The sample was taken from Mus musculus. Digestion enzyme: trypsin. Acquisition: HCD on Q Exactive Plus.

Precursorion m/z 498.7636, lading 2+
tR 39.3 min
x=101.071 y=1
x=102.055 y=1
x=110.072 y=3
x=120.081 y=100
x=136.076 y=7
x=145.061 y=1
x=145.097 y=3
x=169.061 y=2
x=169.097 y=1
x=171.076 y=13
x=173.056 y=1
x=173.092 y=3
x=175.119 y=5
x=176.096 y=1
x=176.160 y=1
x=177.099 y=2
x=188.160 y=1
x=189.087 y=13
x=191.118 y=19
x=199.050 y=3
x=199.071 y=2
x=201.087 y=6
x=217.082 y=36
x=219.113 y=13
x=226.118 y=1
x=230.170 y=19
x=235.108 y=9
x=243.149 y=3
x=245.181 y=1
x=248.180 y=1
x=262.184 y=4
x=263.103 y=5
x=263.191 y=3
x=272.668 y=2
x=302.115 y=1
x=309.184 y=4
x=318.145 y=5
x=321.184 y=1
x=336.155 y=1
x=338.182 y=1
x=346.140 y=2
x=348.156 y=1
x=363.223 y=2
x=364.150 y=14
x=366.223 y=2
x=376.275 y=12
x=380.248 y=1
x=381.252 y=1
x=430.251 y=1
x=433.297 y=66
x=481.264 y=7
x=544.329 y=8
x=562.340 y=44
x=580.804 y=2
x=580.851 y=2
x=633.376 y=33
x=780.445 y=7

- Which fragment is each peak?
  imm(E) 102.055
imm(F) 120.081
int AE-CO 173.092
a2 189.087
int FA-CO 191.118
b2-H2O 199.071
int AE 201.087
b2 217.082
int FA 219.113
tag ion 230.170
int DF-CO 235.108
int DF 263.103
a3 336.155
b3-H2O 346.140
int FAE 348.156
b3 364.150
y1 376.275
y2 433.297
y3-H2O 544.329
y3 562.340
y4 633.376
y5 780.445

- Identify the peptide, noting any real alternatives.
  TDFAEGK[TMT6plex]
Certainty: 0.98

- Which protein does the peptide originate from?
  DnaJ heat shock protein family (Hsp40) member C13 (Dnajc13, D4AFX7), residues 102 to 108.

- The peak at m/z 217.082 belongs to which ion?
  Assignment for m/z 217.082: b2, i.e. the first 2 residues (TD), charge 1+.

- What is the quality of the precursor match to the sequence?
  Theory gives m/z 498.7636; the error is then 0.0 ppm.